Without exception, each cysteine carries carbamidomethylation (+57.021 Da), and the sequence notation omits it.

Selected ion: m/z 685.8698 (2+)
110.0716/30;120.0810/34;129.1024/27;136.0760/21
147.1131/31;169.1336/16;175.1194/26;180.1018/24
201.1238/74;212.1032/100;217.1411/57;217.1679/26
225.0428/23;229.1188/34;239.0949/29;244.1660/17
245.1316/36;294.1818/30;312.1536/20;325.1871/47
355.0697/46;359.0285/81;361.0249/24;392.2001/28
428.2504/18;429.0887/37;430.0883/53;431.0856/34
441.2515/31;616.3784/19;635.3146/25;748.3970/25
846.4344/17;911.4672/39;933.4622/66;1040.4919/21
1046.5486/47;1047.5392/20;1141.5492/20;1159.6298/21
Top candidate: PNILSDDGTVALR 0.99
Elemental formula: C58H99N17O21 | Monoisotopic mass: 1369.7201 Da | Error: +3.6 ppm | Share of listed intensity explained: 26% | Bonds covered: 6 of 12 | From protein: Prolyl endopeptidase (PREP, P48147) | Protein positions: 116-128 | Neutral mass: 1369.725 Da | Cleavage: one end was not made by the enzyme | Order not shown by the fragments: P1-N2, G8-L12
Peak identities:
110.0716/30 (none);120.0810/34 (none);129.1024/27 (none);136.0760/21 (none)
147.1131/31 (none);169.1336/16 (none);175.1194/26 (y1);180.1018/24 (none)
201.1238/74 (none);212.1032/100 (b2);217.1411/57 (none);217.1679/26 (none)
225.0428/23 (none);229.1188/34 (none);239.0949/29 (none);244.1660/17 (none)
245.1316/36 (none);294.1818/30 (none);312.1536/20 (none);325.1871/47 (b3)
355.0697/46 (none);359.0285/81 (none);361.0249/24 (none);392.2001/28 (none)
428.2504/18 (internal-NILS);429.0887/37 (none);430.0883/53 (none);431.0856/34 (none)
441.2515/31 (none);616.3784/19 (y6);635.3146/25 (none);748.3970/25 (none)
846.4344/17 (y8);911.4672/39 (none);933.4622/66 (y9);1040.4919/21 (none)
1046.5486/47 (y10);1047.5392/20 (none);1141.5492/20 (none);1159.6298/21 (y11)

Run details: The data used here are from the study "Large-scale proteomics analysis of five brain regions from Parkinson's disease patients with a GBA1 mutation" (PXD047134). The analysed material came from Homo sapiens. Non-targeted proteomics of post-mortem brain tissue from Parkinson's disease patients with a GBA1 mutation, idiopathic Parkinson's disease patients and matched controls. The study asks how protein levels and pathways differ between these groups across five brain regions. Digested with trypsin. Fragmentation: HCD; instrument: Q Exactive HF.